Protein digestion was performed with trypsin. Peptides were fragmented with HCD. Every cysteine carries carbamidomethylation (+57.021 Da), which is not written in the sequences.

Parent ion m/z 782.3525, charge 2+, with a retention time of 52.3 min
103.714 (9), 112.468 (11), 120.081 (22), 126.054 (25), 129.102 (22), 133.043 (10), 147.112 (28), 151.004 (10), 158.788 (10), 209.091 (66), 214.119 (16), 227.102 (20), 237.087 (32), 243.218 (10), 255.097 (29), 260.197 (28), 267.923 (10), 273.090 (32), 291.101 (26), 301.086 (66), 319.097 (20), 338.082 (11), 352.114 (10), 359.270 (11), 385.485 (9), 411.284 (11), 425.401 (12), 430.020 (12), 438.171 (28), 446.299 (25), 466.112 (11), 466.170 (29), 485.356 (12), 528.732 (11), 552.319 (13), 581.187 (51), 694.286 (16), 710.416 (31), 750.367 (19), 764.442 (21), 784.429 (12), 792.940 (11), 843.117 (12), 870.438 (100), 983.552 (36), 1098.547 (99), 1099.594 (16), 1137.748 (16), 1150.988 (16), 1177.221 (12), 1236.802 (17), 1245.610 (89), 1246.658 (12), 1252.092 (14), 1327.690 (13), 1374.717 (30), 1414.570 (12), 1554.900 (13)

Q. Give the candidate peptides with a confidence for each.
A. [+42.0106]-M[+15.9949]EFDICYTSVLK, very likely

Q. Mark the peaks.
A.
120.08	Imm-F
129.10	y_1-H2O+
133.04	Imm-C(cam)
147.11	y_1+
255.10	b_2-CH4SO+
260.20	y_2+
291.10	a_2+
301.09	b_2-H2O+
319.10	b_2+
359.27	y_3+
438.17	a_3+
446.30	y_4+
466.17	b_3+
581.19	b_4+
694.29	b_5+
710.42	y_6+
870.44	y_7+
1098.55	y_9+
1245.61	y_10+

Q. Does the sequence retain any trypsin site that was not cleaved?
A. Zero missed sites.

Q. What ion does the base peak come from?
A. The signal at m/z 870.438 corresponds to y_7+, namely the last 7 residues (CYTSVLK), charge 1+.

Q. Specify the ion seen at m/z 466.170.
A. For m/z 466.170, the assignment is b_3+: the first 3 residues (MEF), charge 1+.

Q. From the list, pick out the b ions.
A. b2, b3, b4 and b5.